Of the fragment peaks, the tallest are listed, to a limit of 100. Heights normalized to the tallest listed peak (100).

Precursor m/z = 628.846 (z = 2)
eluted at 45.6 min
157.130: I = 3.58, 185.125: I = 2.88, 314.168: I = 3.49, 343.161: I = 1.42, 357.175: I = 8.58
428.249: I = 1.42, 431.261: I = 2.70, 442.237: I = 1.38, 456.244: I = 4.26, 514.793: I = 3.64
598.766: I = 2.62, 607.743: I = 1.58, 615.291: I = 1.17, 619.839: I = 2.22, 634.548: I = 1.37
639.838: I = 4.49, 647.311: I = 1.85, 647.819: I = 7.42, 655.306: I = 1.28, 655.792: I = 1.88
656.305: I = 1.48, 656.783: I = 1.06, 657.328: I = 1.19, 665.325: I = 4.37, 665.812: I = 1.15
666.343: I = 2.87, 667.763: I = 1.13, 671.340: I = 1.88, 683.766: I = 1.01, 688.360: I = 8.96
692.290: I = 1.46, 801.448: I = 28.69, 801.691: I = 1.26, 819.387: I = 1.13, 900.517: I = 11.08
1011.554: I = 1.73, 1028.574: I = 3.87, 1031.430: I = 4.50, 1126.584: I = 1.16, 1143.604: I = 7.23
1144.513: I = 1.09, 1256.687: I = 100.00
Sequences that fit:
1. IDQVLQENGIK [firm]
Mods: none
Intensity explained: 76%
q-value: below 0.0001
Protein's organism: Cuniculiplasma divulgatum
Measured neutral mass: 1255.677 Da
Fragment assignments: 343.16 internal-DQV, 357.18 b3, 428.25 a4, 431.26 y4, 456.24 b4, 514.79 y9(2+), 619.84 prec-H2O(2+), 671.34 y6-NH3, 688.36 y6, 801.45 y7, 900.52 y8, 1011.55 y9-NH3, 1028.57 y9, 1126.58 y10-NH3, 1143.60 y10, 1256.69 prec

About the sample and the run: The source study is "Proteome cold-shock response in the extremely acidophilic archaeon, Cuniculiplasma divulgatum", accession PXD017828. Sample from Cuniculiplasma divulgatum. Sample conditions: strain: S5 (JCM 30642T); material: cells; medium: modified DSMZ medium 88. Enzyme: trypsin.